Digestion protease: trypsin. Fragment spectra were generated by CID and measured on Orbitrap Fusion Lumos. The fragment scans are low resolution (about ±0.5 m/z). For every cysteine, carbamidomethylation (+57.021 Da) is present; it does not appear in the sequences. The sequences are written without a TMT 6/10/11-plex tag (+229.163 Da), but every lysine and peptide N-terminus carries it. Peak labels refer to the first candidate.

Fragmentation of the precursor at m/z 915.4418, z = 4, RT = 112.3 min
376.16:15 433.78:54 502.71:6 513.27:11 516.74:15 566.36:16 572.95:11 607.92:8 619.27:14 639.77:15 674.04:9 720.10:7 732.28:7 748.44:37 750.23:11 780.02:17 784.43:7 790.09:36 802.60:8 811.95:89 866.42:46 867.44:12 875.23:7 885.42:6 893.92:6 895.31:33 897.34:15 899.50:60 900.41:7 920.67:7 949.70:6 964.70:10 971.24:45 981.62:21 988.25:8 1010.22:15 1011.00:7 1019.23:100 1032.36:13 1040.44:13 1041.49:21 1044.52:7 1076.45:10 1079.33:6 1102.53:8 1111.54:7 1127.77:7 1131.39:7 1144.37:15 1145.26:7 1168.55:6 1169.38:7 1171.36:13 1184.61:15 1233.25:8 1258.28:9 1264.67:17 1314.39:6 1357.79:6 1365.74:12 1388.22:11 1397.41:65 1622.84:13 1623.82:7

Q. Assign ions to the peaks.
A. [(376.16, "y1 +K"), (513.27, "y2 +H"), (866.42, "y5 +PQQ"), (433.78, "y5²⁺"), (981.62, "y6 +D"), (1144.37, "y7 +Y"), (572.95, "y7²⁺"), (1019.23, "y14²⁺"), (1076.45, "y15²⁺ +D"), (1264.67, "y18²⁺ +M[Oxidation]QT"), (1314.39, "y19²⁺ +V"), (971.24, "y21³⁺ +FH"), (619.27, "b3 +ELF"), (748.44, "b4 +E"), (895.31, "b5 +F"), (1032.36, "b6 +H"), (516.74, "b6²⁺"), (1131.39, "b7 +V"), (566.36, "b7²⁺"), (639.77, "b8²⁺ +M[Oxidation]"), (1622.84, "b11 +QTD"), (811.95, "b11²⁺"), (1184.61, "b17²⁺"), (1258.28, "b18²⁺ +F"), (1397.41, "b20²⁺ +YD"), (1388.22, "b20-H2O²⁺"), (1010.22, "b14²⁺ or y14-H2O²⁺"), (867.44, "y5 13C"), (1145.26, "y7 13C"), (1623.82, "b11 13C")]

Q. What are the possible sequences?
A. ELFEFHVM[Oxidation]QTDPNWSNFFYDPQQHK, 0.99

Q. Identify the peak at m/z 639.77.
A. m/z 639.77 is due to b8²⁺, that is, the first 8 residues (ELFEFHVM), charge 2+.

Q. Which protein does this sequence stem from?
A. Atypical kinase COQ8A, mitochondrial (Coq8a, Q60936), residues 475 to 499.

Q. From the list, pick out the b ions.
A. b3, b4, b5, b6, b7, b8, b11, b17, b18 and b20.

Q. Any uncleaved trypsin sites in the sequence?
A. Missed sites: 0.